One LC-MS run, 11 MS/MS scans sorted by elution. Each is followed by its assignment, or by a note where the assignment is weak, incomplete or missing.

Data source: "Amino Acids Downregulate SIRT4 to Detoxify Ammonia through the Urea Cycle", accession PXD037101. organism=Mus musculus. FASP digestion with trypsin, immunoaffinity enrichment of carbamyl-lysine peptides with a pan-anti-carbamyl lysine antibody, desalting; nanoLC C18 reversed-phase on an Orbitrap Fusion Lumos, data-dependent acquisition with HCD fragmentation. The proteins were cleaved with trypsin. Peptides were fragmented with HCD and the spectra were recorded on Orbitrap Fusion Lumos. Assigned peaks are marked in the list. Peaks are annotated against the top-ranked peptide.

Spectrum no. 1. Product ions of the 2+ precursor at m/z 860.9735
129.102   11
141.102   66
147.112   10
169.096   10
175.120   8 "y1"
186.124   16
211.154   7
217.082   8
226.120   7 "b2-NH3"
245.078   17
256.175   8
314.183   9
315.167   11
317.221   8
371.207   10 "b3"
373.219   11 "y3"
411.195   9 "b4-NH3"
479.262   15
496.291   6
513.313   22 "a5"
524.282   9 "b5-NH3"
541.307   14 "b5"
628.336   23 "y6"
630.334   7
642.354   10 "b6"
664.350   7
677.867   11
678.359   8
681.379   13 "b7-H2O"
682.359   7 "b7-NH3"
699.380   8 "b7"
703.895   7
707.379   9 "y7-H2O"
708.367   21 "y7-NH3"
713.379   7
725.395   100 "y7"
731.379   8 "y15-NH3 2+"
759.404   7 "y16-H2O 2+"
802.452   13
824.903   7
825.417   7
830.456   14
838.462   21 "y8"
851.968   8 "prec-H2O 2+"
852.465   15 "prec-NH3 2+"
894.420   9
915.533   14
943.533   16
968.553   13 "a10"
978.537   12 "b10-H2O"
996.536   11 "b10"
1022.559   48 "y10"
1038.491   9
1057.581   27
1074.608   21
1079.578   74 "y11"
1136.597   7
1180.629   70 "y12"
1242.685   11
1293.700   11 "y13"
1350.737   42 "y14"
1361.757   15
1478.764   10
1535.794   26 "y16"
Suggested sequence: K(+57.02)GQGLTGPSLPPGTPTR
Confidence in the match: low
Lower-ranked matches: (+57.02)-KGQGLTGPSLPPGTPTR (very low)

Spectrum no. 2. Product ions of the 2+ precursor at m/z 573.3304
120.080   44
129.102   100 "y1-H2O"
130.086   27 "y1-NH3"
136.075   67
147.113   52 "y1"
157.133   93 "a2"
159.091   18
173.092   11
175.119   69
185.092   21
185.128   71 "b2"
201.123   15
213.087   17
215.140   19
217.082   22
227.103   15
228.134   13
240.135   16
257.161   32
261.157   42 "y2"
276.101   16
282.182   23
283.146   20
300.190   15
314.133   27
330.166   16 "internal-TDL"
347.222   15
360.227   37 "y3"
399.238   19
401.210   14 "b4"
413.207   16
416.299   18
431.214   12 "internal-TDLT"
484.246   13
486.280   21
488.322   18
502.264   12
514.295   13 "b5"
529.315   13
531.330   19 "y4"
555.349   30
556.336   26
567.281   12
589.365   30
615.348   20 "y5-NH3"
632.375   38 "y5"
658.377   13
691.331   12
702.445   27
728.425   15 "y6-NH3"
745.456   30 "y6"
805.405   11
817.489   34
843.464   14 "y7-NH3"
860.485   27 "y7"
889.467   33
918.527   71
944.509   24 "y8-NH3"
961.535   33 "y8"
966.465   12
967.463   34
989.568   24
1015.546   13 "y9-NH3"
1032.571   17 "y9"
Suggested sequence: LATDLTK(+43.01)VNK
Confidence in the match: fairly high
Theoretical neutral mass: 1144.6452 Da; Matched intensity: 42%; Cleavages seen: 9 of 9; From protein: Albumin (Alb, P07724)

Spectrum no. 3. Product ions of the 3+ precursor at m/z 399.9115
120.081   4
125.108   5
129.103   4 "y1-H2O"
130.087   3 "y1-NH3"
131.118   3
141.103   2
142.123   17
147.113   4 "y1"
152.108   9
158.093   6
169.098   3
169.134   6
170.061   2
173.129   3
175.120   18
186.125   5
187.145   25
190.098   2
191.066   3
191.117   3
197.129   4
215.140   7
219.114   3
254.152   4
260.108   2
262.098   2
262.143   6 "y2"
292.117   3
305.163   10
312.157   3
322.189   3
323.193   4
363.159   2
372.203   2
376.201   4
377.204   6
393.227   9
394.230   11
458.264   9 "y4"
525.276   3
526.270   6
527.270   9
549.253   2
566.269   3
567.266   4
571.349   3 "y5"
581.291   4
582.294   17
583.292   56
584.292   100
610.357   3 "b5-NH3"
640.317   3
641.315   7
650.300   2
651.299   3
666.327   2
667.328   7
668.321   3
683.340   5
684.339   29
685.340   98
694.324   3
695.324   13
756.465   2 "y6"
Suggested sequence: LQTVK(+57.02)LPVDK
Confidence in the match: very low

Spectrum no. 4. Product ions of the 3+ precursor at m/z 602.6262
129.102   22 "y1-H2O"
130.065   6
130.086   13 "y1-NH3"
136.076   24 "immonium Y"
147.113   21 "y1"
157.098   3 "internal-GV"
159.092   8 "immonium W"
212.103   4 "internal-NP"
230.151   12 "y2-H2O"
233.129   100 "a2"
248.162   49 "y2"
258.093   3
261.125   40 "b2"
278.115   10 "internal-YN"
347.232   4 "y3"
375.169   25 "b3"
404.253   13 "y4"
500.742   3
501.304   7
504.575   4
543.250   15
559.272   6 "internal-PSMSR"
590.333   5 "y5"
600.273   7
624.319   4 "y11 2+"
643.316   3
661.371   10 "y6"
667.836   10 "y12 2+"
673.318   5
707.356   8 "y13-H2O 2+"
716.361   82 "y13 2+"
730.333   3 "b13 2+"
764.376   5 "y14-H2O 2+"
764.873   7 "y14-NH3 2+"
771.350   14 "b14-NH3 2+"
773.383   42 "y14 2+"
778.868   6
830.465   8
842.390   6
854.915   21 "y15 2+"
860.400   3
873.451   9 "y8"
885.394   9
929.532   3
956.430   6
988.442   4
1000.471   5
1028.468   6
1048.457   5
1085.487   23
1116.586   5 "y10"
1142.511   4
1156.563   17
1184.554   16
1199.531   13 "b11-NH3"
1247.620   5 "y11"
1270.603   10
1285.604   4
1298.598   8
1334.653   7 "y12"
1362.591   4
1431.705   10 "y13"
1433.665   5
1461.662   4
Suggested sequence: PYNPSMSRPDAWGVTK
Confidence in the match: high
Theoretical neutral mass: 1804.8567 Da; Matched intensity: 74%; Cleavages seen: 13 of 15; From protein: Betaine--homocysteine S-methyltransferase 1 (Bhmt, O35490)

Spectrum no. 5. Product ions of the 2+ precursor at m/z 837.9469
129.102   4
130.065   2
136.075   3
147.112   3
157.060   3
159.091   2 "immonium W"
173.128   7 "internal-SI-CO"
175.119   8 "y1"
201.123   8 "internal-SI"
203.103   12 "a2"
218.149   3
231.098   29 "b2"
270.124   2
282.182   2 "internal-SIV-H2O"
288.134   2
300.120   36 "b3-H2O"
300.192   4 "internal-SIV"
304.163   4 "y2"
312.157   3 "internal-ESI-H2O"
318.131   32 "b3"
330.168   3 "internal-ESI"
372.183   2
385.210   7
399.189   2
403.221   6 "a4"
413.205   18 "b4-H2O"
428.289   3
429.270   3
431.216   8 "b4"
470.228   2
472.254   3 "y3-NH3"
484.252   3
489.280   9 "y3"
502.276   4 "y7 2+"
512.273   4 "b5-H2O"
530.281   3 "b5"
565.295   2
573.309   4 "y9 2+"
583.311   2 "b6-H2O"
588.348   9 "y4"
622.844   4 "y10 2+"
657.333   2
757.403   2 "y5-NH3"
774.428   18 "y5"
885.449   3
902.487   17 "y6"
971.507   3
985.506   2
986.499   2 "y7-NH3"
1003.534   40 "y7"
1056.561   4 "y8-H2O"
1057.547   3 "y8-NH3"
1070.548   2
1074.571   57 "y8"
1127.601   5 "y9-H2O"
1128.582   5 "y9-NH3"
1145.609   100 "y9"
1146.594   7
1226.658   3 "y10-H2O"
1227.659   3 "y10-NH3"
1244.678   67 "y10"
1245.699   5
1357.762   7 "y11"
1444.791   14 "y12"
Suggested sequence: TESIVAATQWVK(+57.02)ER
Confidence in the match: medium

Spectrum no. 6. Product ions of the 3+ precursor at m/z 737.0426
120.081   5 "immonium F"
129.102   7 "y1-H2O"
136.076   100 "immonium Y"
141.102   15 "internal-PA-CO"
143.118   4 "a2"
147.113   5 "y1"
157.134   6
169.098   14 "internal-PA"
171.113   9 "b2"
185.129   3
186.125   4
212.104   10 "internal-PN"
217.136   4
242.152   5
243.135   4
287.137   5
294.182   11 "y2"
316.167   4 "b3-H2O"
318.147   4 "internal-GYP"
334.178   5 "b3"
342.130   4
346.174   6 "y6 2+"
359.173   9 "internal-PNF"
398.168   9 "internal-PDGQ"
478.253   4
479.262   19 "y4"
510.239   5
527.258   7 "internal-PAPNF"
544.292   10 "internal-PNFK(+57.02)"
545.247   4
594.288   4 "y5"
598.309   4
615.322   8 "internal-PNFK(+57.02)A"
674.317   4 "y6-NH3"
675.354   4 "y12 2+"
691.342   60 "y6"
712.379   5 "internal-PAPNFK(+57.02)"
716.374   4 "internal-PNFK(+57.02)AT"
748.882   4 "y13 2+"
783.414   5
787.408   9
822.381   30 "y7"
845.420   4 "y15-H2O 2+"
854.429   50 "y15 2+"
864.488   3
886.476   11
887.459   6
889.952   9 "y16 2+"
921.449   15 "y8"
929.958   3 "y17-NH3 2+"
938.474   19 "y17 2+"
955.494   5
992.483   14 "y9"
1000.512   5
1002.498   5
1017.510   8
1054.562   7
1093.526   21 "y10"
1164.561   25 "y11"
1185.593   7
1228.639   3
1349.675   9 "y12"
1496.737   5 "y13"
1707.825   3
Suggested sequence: IGYPAPNFK(+57.02)ATAVMPDGQFK
Confidence in the match: fairly high
Theoretical neutral mass: 2208.1038 Da; Matched intensity: 81%; Cleavages seen: 16 of 19; From protein: Peroxiredoxin-1 (Prdx1, P35700)

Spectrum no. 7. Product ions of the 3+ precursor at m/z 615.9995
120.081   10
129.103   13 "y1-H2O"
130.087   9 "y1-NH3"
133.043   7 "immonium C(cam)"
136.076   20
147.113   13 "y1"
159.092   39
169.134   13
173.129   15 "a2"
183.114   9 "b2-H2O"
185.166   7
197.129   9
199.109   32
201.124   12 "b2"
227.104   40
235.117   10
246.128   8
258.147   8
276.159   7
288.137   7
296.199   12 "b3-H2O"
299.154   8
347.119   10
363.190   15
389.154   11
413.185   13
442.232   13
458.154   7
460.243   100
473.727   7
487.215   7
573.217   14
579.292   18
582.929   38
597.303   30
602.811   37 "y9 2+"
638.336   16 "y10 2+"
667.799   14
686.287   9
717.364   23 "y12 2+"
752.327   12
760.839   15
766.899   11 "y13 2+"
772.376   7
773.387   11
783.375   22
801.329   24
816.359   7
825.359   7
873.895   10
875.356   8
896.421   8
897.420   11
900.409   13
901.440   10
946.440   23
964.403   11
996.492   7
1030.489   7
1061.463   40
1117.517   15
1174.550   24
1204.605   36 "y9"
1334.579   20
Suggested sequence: VTLVSAAPEK(+57.02)LIC(+57.02)EMK
Confidence in the match: very low

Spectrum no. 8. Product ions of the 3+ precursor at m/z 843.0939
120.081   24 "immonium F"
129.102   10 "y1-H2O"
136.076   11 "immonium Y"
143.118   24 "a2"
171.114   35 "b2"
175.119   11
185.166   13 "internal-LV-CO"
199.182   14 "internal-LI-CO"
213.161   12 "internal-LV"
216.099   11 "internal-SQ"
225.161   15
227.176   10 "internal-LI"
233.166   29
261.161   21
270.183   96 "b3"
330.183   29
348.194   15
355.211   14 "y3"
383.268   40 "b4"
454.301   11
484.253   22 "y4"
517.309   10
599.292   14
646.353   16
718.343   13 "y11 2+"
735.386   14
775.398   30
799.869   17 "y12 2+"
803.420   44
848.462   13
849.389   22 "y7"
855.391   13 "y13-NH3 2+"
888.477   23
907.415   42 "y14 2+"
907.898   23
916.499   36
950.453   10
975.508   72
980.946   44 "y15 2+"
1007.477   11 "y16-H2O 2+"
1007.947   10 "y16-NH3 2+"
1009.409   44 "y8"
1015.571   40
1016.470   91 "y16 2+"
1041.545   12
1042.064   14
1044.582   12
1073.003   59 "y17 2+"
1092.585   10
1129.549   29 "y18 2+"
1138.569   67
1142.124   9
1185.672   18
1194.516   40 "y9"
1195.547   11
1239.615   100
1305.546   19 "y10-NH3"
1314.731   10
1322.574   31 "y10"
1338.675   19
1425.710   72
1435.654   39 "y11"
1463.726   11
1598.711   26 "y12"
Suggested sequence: GLVLIAFSQYLQK(+57.02)C(+57.02)SYDEHAK
Confidence in the match: fairly high
Theoretical neutral mass: 2526.2577 Da; Matched intensity: 51%; Cleavages seen: 14 of 20; From protein: Albumin (Alb, P07724)

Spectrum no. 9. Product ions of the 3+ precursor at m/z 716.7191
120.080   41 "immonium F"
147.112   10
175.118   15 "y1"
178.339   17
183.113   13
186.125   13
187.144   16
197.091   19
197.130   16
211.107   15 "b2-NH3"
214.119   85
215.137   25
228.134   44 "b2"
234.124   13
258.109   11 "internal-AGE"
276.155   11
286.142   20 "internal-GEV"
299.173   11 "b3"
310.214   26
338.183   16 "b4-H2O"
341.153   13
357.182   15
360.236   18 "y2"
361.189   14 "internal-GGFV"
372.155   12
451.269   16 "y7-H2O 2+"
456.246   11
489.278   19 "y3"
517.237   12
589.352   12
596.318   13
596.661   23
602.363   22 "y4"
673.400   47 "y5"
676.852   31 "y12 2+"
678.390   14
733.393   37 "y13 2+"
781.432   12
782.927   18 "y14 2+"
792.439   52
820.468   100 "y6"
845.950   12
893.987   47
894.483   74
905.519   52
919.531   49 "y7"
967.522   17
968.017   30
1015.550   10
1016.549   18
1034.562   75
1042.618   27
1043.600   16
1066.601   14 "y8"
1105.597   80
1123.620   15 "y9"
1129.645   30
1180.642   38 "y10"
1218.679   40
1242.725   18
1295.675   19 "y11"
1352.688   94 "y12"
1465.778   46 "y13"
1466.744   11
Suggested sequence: LNAGEVVIGDGGFVFALEK(+57.02)R
Confidence in the match: fairly high
Theoretical neutral mass: 2147.1375 Da; Matched intensity: 43%; Cleavages seen: 16 of 19

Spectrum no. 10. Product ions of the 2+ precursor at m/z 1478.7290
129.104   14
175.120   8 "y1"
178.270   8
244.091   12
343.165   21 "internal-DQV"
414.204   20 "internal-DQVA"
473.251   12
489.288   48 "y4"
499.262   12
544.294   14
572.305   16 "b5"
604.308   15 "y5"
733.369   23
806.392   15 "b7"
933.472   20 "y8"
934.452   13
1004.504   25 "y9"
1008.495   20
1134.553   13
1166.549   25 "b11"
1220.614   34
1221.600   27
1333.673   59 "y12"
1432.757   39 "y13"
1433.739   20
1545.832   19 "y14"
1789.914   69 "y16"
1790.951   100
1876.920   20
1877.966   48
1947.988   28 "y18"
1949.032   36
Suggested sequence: TKDQVAYSDASPFLVLSEASLEDLNSR selected as M+1
Confidence in the match: fairly high
Theoretical neutral mass: 2954.4509 Da; Matched intensity: 50%; Cleavages seen: 12 of 26; From protein: Mitochondrial amidoxime-reducing component 1 (Mtarc1, Q9CW42)

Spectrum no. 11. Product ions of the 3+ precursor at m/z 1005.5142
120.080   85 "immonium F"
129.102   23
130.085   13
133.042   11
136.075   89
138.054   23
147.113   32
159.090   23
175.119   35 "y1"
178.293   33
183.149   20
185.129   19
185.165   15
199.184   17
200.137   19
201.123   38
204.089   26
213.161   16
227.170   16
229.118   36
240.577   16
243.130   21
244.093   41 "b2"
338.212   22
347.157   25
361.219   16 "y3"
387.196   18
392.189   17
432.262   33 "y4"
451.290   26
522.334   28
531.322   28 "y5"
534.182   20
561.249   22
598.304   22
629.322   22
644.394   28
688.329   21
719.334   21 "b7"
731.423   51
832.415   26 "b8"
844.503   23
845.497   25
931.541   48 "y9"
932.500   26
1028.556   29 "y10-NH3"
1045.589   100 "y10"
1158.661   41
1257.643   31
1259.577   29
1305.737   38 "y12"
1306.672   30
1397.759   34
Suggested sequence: DQFGLSAILVTDDSDMFINSLSIVASVR selected as M+1
Confidence in the match: fairly high
Theoretical neutral mass: 3012.5114 Da; Matched intensity: 32%; Cleavages seen: 10 of 27; From protein: Prenylcysteine oxidase 1 (Pcyox1, Q9CQF9)